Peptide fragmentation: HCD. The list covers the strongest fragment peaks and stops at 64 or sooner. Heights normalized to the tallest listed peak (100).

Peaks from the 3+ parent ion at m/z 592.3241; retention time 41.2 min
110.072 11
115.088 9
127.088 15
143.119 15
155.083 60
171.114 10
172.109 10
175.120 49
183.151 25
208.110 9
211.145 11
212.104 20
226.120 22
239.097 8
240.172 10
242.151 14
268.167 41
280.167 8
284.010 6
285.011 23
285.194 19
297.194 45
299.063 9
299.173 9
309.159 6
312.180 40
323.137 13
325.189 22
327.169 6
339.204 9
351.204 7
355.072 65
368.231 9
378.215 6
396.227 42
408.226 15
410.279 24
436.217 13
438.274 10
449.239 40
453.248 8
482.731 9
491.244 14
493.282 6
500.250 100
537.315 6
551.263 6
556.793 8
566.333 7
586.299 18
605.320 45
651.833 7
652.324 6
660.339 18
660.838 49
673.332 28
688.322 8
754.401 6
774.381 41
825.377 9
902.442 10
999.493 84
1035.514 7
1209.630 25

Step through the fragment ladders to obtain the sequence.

From precursor m/z 592.3241 and charge 3+, the neutral mass comes to 1773.950 Da.

The y ladder begins at 19.018 (water plus a proton) and is read from the C-terminus:
y1 175.120: +156.102 = R
y2 312.180: +137.060 = H
y3 449.239: +137.059 = H
y4 586.299: +137.060 = H
y5 673.332: +87.033 = S
y6 774.381: +101.049 = T
y7 902.442: +128.061 = Q
y8 999.493: +97.051 = P
y10 1209.630: +210.137 = a gap consistent with L/I + P
Whole peptide (MH+) minus the last y ion: 565.33 = a gap (residues unknown)

b ladder, starting at 1.007 for a proton, read from the N-terminus:
b2 171.114: +170.107 = a gap consistent with A + V, or G + L/I
b3 268.167: +97.053 = P
b4 325.189: +57.022 = G
b5 438.274: +113.085 = L/I
b6 566.333: +128.059 = Q

These singly charged ions give only part of the sequence: {170.107}PGLQ{210.137}PQTSHHHR. L is written for L/I.

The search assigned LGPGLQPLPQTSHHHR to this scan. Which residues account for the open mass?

The gap of 170.107 is LG, calculated 170.106.
The gap of 210.137 is PL, calculated 210.137.
Total: 1773.939 Da calculated, 1773.950 Da from the precursor.

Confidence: secure
Assignments: 110.072: immonium H, 127.088: internal GP-CO, 143.119: a(2), 155.083: internal GP, 171.114: b(2), 175.120: y(1), 183.151: internal PL-CO, 211.145: internal PL, 212.104: internal GPG, 226.120: internal QP, 240.172: a(3), 242.151: internal LQ, 268.167: b(3), 297.194: a(4), 299.173: internal GLQ, 309.159: internal PQT-H2O, 312.180: y(2), 325.189: b(4), 327.169: internal PQT, 339.204: internal LQP, 396.227: internal PGLQ, 410.279: a(5), 438.274: b(5), 449.239: y(3), 491.244: y(8)-H2O++, 493.282: internal PGLQP, 500.250: y(8)++, 551.263: internal PQTSH, 556.793: y(9)++, 566.333: b(6), 586.299: y(4), 605.320: y(10)++, 660.339: y(11)-H2O++, 660.838: y(11)-NH3++, 673.332: y(5), 688.322: internal PQTSHH, 754.401: y(13)++, 774.381: y(6), 902.442: y(7), 999.493: y(8), 1209.630: y(10)